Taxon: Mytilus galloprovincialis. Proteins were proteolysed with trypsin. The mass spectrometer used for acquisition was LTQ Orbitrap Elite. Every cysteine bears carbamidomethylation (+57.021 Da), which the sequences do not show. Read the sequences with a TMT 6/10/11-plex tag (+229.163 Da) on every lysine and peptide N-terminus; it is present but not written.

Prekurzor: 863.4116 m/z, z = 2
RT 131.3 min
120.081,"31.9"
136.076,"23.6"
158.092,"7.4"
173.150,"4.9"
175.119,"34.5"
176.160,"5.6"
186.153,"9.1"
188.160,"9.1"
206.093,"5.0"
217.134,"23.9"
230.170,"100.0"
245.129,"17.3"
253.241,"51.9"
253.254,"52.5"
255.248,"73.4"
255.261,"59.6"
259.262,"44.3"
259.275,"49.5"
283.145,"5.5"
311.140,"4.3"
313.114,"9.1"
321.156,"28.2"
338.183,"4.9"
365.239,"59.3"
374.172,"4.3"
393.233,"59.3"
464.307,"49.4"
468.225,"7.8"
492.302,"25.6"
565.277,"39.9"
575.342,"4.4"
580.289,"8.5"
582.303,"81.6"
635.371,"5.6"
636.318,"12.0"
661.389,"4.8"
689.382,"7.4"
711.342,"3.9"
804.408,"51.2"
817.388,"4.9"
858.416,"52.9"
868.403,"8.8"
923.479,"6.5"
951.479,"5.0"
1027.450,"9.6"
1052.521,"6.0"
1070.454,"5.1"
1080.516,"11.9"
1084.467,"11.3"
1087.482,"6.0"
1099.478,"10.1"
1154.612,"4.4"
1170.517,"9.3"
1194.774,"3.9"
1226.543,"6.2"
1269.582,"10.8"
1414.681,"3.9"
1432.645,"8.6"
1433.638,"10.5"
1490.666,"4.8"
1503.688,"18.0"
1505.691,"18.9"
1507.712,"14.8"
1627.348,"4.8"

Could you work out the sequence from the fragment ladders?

The precursor is at m/z 863.4116, its charge is 2+, and its neutral mass is 1724.809 Da.

Reading from the C-terminal end, the y series starts at water plus a proton (19.018):
y1 175.119: +156.101 = R
y2 338.183: +163.064 = Y
y4 582.303: +244.120 = possibly F + P, or L/I + M (order not shown)
y5 711.342: +129.039 = E
y6 858.416: +147.074 = F
y8 1087.482: +229.066 = possibly D + N (order not shown)
Subtracting the last y ion from MH+: 638.33 = unidentified residues

b series, N-terminal residue first, counted from a proton (1.007):
b1 393.233: +392.226 = Y with the terminal +229.16
b2 492.302: +99.069 = V
b? 868.403: +376.101 = unidentified residues

Joining the ladders at b 492.302 and y 1087.482: 147.04 = M(+15.99)

So far the sequence reads YVM(ox)[229.066]FE[244.120]YR, with masses in place of the unread parts.

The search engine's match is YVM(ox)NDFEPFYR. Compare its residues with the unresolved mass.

ND weighs 229.070, for the gap of 229.066.
PF weighs 244.121, for the gap of 244.120.
The whole peptide comes to 1724.807 Da, against 1724.809 measured.

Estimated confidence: 0.99
Peak labels: tag ion at 230.170, y4 at 582.303, a1 at 365.239, b1 at 393.233, y6 at 858.416, b5-CH4SO at 804.408, a2 at 464.307, y4-NH3 at 565.277, y1 at 175.119, imm F at 120.081, y2-NH3 at 321.156, b2 at 492.302, imm Y at 136.076, b7-CH4SO at 1080.516, y10-CH4SO at 1269.582, y9-CH4SO at 1170.517, b5 at 868.403, y3-NH3 at 468.225, y1-NH3 at 158.092, b4-CH4SO at 689.382, y8 at 1087.482, y8-NH3 at 1070.454, b6-CH4SO at 951.479, y2 at 338.183, b3-CH4SO at 575.342, FEP internal at 374.172, y5 at 711.342